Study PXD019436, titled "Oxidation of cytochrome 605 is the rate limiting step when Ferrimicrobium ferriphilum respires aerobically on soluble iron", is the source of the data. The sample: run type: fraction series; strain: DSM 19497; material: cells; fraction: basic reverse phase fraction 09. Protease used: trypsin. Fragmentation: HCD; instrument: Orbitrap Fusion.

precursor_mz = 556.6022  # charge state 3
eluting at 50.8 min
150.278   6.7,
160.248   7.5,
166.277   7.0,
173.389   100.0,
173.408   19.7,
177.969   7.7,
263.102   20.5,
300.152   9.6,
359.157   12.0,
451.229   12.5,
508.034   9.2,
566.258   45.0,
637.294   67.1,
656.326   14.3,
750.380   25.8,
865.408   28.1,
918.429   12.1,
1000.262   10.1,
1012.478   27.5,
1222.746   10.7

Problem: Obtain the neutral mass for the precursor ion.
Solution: By the relation M = (m/z − 1.00728) × 3, M is 1666.785 Da.

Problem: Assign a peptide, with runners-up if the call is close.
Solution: ADLADAVFDLADEFR
Estimated confidence: confident, 99%

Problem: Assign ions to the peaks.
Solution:
ion	m/z
y3	451.229
y4	566.258
y5	637.294
y6	750.380
y7	865.408
y8	1012.478
b3	300.152
b7	656.326
b9	918.429
internal FD	263.102

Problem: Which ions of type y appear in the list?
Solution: y3, y4, y5, y6, y7 and y8.